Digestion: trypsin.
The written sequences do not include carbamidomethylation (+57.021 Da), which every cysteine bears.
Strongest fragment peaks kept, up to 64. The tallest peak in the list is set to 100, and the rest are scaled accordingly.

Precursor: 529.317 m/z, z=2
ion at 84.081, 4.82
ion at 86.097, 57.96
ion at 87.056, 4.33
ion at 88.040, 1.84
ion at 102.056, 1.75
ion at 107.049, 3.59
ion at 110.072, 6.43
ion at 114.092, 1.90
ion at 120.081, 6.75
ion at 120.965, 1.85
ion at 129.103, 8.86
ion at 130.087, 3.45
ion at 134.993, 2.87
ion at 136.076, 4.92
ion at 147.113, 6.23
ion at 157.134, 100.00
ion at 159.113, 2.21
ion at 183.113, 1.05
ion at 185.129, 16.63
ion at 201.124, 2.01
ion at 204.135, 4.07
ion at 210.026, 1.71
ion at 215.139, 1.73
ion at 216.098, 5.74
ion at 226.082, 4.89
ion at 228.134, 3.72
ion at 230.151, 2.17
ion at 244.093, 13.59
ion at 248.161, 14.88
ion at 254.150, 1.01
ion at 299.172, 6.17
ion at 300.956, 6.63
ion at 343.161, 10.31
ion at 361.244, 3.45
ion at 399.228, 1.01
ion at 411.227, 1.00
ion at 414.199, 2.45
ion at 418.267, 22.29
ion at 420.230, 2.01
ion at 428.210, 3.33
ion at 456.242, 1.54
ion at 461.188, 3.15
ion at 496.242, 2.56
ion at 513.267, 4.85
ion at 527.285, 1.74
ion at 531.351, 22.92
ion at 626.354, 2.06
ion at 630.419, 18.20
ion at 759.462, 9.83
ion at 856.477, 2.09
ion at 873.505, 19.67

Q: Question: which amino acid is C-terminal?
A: K (lysine).

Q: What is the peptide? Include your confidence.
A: AINEVIGITK
Match confidence: high, 99%

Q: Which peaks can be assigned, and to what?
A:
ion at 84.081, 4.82 Imm-K-NH3
ion at 86.097, 57.96 Imm-L/I
ion at 87.056, 4.33 Imm-N
ion at 88.040, 1.84 ?
ion at 102.056, 1.75 Imm-E
ion at 107.049, 3.59 ?
ion at 110.072, 6.43 ?
ion at 114.092, 1.90 ?
ion at 120.081, 6.75 ?
ion at 120.965, 1.85 ?
ion at 129.103, 8.86 y1-H2O
ion at 130.087, 3.45 y1-NH3
ion at 134.993, 2.87 ?
ion at 136.076, 4.92 ?
ion at 147.113, 6.23 y1
ion at 157.134, 100.00 a2
ion at 159.113, 2.21 ?
ion at 183.113, 1.05 ?
ion at 185.129, 16.63 b2
ion at 201.124, 2.01 ?
ion at 204.135, 4.07 ?
ion at 210.026, 1.71 ?
ion at 215.139, 1.73 internal-IT
ion at 216.098, 5.74 internal-NE-CO
ion at 226.082, 4.89 internal-NE-H2O
ion at 228.134, 3.72 internal-IN
ion at 230.151, 2.17 y2-H2O
ion at 244.093, 13.59 internal-NE
ion at 248.161, 14.88 y2
ion at 254.150, 1.01 ?
ion at 299.172, 6.17 b3
ion at 300.956, 6.63 ?
ion at 343.161, 10.31 internal-NEV
ion at 361.244, 3.45 y3
ion at 399.228, 1.01 internal-EVIG
ion at 411.227, 1.00 ?
ion at 414.199, 2.45 ?
ion at 418.267, 22.29 y4
ion at 420.230, 2.01 ?
ion at 428.210, 3.33 b4
ion at 456.242, 1.54 ?
ion at 461.188, 3.15 ?
ion at 496.242, 2.56 ?
ion at 513.267, 4.85 ?
ion at 527.285, 1.74 b5
ion at 531.351, 22.92 y5
ion at 626.354, 2.06 ?
ion at 630.419, 18.20 y6
ion at 759.462, 9.83 y7
ion at 856.477, 2.09 y8-NH3
ion at 873.505, 19.67 y8

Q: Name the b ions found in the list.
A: b2, b3, b4 and b5.

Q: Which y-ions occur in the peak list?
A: y1, y2, y3, y4, y5, y6, y7 and y8.

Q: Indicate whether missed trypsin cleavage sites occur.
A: Missed sites: 0.